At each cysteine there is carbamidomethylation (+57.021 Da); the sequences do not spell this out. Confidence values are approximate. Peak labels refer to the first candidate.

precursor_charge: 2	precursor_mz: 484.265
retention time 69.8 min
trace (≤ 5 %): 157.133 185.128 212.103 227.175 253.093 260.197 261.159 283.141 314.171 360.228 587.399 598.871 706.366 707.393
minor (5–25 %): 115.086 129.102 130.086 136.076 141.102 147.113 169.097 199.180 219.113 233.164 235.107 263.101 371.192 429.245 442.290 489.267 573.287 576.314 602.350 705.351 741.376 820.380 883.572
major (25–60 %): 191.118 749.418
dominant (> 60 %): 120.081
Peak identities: 120.08 (imm F), 129.10 (y1-H2O+), 130.09 (y1-NH3+), 147.11 (y1+), 191.12 (a2+), 219.11 (b2+), 233.16 (int(FL-CO)), 261.16 (int(FL)), 489.27 (y4+), 602.35 (y5+), 749.42 (y6+)
Peptide call: AFFLENVK
ID confidence: 99%
PTMs: none
Calculated monoisotopic mass: 966.5175 Da
Intensity explained: 55%
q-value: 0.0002
Precursor neutral mass: 966.515 Da
Stretches of unproven order: A1-F2, E5-V7

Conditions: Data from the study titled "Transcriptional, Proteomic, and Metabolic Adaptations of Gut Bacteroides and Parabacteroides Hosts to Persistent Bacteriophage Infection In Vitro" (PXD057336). Digest: trypsin. Run on Orbitrap Exploris 480, fragmented with HCD.